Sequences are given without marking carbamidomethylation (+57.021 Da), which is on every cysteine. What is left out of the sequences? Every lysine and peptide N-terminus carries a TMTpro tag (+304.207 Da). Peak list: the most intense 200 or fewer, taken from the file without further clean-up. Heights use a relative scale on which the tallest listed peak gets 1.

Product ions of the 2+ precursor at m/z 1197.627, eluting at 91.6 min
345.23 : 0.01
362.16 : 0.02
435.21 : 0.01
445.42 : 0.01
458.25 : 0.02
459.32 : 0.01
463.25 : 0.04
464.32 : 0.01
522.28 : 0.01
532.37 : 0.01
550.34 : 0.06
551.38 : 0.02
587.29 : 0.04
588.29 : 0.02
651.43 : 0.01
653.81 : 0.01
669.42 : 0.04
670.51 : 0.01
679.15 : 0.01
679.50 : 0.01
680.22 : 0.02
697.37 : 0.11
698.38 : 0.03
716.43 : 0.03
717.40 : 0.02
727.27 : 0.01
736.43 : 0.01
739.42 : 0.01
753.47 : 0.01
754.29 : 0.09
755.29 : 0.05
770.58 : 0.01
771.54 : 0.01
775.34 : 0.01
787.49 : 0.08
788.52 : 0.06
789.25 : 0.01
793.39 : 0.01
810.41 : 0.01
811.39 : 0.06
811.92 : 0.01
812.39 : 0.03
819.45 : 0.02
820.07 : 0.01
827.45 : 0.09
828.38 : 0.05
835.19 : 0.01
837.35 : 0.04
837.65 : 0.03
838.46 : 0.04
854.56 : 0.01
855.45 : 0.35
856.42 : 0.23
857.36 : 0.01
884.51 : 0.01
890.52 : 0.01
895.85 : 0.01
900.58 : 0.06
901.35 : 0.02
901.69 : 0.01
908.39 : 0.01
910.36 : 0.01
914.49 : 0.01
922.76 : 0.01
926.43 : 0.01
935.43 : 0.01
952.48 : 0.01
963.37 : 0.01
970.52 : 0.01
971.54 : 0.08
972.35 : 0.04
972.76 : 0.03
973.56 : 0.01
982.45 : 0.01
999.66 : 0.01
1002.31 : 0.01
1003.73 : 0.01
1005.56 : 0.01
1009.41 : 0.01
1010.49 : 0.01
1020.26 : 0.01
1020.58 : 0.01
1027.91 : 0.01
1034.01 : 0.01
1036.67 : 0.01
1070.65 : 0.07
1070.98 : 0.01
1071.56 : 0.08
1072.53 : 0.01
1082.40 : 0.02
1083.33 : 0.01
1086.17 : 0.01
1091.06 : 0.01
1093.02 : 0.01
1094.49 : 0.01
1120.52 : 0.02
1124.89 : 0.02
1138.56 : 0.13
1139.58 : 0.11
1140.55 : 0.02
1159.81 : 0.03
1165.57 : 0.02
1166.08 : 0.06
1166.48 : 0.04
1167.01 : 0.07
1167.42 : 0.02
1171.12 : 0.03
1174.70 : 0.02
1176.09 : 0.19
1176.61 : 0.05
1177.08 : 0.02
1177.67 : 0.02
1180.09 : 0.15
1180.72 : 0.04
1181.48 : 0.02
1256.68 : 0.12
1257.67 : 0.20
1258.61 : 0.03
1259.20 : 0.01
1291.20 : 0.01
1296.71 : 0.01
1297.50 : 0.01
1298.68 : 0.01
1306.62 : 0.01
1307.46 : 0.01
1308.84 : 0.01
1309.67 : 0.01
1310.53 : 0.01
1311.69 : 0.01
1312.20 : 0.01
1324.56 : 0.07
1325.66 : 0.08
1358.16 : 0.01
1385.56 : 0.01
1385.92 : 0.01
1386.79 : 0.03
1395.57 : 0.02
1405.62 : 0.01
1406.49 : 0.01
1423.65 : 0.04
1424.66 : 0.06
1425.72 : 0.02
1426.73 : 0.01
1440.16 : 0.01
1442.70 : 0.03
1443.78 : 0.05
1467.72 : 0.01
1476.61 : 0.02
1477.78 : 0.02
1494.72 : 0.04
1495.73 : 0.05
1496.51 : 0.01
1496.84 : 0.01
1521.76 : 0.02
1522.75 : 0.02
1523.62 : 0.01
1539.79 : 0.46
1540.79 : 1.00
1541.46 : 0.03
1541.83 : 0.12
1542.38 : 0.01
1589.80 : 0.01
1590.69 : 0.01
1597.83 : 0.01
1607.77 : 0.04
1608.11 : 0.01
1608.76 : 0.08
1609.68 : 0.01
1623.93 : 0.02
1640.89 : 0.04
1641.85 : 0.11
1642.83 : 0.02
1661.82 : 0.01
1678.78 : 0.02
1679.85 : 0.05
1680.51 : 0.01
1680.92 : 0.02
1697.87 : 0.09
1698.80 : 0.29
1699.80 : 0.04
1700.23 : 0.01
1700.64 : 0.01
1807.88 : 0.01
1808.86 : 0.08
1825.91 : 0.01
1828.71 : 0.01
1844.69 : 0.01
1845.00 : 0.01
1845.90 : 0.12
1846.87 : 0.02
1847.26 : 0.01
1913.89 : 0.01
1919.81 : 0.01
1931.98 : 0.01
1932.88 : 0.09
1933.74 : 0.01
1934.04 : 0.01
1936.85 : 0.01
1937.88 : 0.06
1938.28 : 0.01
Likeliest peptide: GTSFGTPGEGEVALAEEIVAR
Estimated probability: 99%
Alternatives: none
PTMs: only the fixed ones | Intensity explained: 38% | Bonds covered: 14 of 20 | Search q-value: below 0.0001 | From protein: Glutamate-1-semialdehyde 2,1-aminomutase (hemL, A0ABY3WGP3) | Location: 91-111
Fragment matches: 458.25 [y4]; 587.29 [y5]; 716.43 [y6]; 787.49 [y7]; 900.58 [y8]; 971.54 [y9]; 1070.65 [y10]; 1256.68 [y12]; 1442.70 [y14]; 1539.79 [y15]; 1640.89 [y16]; 1697.87 [y17]; 463.25 [b2]; 550.34 [b3]; 697.37 [b4]; 754.29 [b5]; 855.45 [b6]; 1138.56 [b9]; 1324.56 [b11]; 1423.65 [b12]; 1494.72 [b13]; 1607.77 [b14]; 1678.78 [b15]; 1424.66 [y14-H2O]; 1522.75 [y15-NH3]; 1679.85 [y17-H2O]; 837.35 [b6-H2O]; 838.46 [b6-NH3]; 1120.52 [b9-H2O]; 669.42 [a4]; 827.45 [a6]; 459.32 [y4 13C]; 464.32 [b2 13C]; 551.38 [b3 13C]; 588.29 [y5 13C]; 755.29 [b5 13C]; 856.42 [b6 13C]; 972.35 [y9 13C]; 1139.58 [b9 13C]; 1523.62 [y15-NH3 13C]

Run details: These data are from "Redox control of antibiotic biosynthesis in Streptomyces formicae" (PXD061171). Origin (species): Streptomyces formicae. Enzyme used for proteolysis: trypsin. MS instrument: Orbitrap Eclipse | fragmentation: CID. The fragment scans are low resolution (about ±0.5 m/z).